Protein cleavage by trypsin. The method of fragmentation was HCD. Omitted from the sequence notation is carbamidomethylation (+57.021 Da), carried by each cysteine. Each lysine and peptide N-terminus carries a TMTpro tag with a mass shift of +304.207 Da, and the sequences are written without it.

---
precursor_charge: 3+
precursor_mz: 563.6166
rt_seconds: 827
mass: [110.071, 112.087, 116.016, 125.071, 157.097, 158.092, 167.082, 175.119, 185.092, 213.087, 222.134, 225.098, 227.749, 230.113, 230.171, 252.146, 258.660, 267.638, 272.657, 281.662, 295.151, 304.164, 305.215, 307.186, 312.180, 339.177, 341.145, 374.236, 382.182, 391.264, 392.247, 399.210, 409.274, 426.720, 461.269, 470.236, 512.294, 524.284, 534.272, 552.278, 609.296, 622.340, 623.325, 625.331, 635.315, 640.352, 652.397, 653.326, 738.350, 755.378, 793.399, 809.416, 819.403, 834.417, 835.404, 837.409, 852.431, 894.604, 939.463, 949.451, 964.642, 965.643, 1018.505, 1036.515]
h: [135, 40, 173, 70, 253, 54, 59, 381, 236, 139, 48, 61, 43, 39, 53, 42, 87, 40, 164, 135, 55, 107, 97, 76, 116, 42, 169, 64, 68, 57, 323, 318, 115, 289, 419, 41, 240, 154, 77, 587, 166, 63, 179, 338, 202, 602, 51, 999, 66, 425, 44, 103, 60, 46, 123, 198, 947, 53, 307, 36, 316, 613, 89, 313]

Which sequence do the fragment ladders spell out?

The 3+ precursor at m/z 563.6166 corresponds to a neutral mass of 1687.828 Da.

y series, read from the C-terminus, starting from water plus a proton (19.018):
y1 175.119: +156.101 = R
y2 312.180: +137.061 = H
y3 399.210: +87.030 = S
y4 512.294: +113.084 = L/I
y5 640.352: +128.058 = Q
y6 755.378: +115.026 = D
y7 852.431: +97.053 = P
y8 939.463: +87.032 = S
y9 1036.515: +97.052 = P
Gap between the last y ion and the whole peptide (MH+): 652.32 = a gap (residues unknown)

b series, read from the N-terminus, starting from a proton (1.007):
b1 392.247: +391.240 = S with the terminal +304.21
b2 552.278: +160.031 = C(+57.02)
b3 653.326: +101.048 = T
b5 837.409: +184.083 = maybe P + S; order not shown

Result: SCTPSPDQISHR, 1687.827 Da (calculated). Telling L from I takes more than these masses.

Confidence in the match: 0.99
Peak assignments: 653.326 b3 | 852.431 y7 | 640.352 y5 | 552.278 b2 | 755.378 y6 | 175.119 y1 | 625.331 a3 | 392.247 b1 | 399.210 y3 | 1036.515 y9 | 939.463 y8 | 426.720 y7^2 | 157.097 internal PS-28 | 512.294 y4 | 185.092 internal PS | 635.315 b3-18 | 837.409 b5 | 623.325 y5-17 | 341.145 internal PDQ | 524.284 a2 | 213.087 internal PD | 110.071 imm. H | 835.404 y7-17 | 312.180 y2 | 809.416 a5 | 305.215 whole tag | 1018.505 y9-18 | 534.272 b2-18 | 382.182 y3-17 | 738.350 y6-17 | 622.340 y5-18 | 225.098 internal SH | 819.403 b5-18 | 167.082 internal PS-18 | 295.151 y2-17 | 158.092 y1-17 | 834.417 y7-18 | 470.236 y8^2 | 112.087 imm. R-17